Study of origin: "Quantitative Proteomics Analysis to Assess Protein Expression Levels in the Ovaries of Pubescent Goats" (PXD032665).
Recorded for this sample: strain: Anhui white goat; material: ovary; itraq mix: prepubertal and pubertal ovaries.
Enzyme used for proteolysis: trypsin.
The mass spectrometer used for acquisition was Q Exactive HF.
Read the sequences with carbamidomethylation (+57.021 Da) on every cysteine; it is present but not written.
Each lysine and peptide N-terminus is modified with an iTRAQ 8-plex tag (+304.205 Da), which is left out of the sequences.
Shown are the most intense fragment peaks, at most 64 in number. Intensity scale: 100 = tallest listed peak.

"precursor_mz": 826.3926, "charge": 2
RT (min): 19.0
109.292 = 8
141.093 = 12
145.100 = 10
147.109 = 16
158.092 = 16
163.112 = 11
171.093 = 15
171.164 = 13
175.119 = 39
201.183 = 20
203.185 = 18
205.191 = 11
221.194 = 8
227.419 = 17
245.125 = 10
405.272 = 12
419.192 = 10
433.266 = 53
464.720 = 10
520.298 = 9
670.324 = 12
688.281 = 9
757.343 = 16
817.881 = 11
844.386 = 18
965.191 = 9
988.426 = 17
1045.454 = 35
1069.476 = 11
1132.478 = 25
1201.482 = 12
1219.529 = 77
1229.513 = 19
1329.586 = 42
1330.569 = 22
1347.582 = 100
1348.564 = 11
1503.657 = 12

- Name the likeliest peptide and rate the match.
  QSSGGSSSSFSSSR [0.99]

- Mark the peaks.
  158.092 [y1-17]; 175.119 [y1]; 245.125 [y2-17]; 405.272 [a1]; 419.192 [y4-17]; 433.266 [b1]; 520.298 [b2]; 670.324 [y6]; 757.343 [y7]; 817.881 [p-17(2+)]; 844.386 [y8]; 988.426 [y10]; 1045.454 [y11]; 1132.478 [y12]; 1219.529 [y13]

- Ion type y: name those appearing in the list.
  y1, y6, y7, y8, y10, y11, y12 and y13.

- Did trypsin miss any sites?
  Missed cleavages: none.

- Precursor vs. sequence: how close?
  Since the calculated m/z is 826.3949, the error works out to -2.8 ppm.

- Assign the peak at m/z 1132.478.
  It is y12 at m/z 1132.478: the last 12 residues (SGGSSSSFSSSR), charge 1+.